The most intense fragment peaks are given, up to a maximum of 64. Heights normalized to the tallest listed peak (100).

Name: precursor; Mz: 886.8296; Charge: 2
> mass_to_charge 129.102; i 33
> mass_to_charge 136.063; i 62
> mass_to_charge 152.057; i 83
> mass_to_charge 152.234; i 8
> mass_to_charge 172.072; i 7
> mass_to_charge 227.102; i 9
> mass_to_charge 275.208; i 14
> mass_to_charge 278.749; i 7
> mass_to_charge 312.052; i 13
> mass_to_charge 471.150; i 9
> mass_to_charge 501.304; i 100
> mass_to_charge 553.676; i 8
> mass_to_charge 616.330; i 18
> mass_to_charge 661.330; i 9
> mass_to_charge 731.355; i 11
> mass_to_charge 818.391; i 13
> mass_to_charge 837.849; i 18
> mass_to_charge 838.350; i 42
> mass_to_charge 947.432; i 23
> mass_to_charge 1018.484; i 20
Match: GNDS(+79.97)DGEAESDDPEKK (very strong)
PTMs: phosphorylation on S4
Molecular formula: C65H102N19O37P
Calculated mass: 1771.6422 Da
Mass error: +1.4 ppm
Intensity explained: 50%
Backbone bonds with an ion: 7 of 15
From protein: Vacuolar protein sorting-associated protein 4B (Vps4b, P46467)
Protein positions: 99-114
Taxon: Mus musculus
Observed mass: 1771.645 Da
Stretches of unproven order: G1-N2, D3-A8, P13-E14
Annotation:
ion	m/z
y(1)-H2O+	129.102
b(2)+	172.072
internal PE	227.102
y(2)+	275.208
b(5)-H3PO4+	471.150
y(4)+	501.304
y(5)+	616.330
y(6)+	731.355
y(7)+	818.391
precursor-H3PO4++	837.849
y(8)+	947.432

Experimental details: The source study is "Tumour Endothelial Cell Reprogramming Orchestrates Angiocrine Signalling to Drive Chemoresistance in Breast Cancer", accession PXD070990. Organism(s): Mus musculus. The digesting enzyme was trypsin. MS used: Q Exactive.